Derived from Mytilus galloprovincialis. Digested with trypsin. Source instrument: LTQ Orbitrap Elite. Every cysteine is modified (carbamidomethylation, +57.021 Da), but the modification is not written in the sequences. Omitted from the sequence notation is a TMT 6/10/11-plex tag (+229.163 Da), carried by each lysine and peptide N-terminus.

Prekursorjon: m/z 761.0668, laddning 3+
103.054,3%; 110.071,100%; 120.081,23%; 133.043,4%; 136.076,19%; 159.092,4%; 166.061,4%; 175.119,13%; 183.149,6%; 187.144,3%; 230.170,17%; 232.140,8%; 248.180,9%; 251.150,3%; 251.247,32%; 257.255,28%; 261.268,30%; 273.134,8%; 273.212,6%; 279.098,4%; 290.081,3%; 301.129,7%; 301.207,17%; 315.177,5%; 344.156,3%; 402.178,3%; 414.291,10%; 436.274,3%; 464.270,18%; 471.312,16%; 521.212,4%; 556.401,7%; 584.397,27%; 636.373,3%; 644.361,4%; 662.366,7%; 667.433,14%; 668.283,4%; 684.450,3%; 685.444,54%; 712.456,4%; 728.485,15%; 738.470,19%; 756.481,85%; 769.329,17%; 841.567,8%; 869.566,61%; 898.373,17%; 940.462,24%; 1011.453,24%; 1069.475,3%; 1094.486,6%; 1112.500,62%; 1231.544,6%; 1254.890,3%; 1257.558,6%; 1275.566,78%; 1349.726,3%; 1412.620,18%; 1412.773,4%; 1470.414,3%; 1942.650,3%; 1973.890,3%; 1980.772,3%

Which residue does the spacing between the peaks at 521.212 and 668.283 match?
Observed difference: 147.071. Matching residue: phenylalanine (F). Residue mass: 147.068.

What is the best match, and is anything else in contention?
AIGLTALHYTLETFCEGR
Confidence in the match: secure

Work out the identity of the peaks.
y_1 at 175.119, y_2 at 232.140, y_4 at 521.212, y_5 at 668.283, y_6 at 769.329, y_7 at 898.373, y_8 at 1011.453, y_9 at 1112.500, y_10 at 1275.566, y_11 at 1412.620, b_1 at 301.207, b_2 at 414.291, b_3 at 471.312, b_4 at 584.397, b_5 at 685.444, b_6 at 756.481, b_7 at 869.566, y_3-17 at 344.156, y_9-18 at 1094.486, y_10-18 at 1257.558, b_5-18 at 667.433, b_6-18 at 738.470, a_1 at 273.212, a_4 at 556.401, a_6 at 728.485, a_7 at 841.567, internal LH at 251.150, internal HY-28 at 273.134, internal CE at 290.081, internal HY at 301.129, internal HYT at 402.178, immonium H at 110.071, immonium F at 120.081, immonium C(cam) at 133.043, immonium Y at 136.076, intact tag at 230.170

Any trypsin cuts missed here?
No missed sites.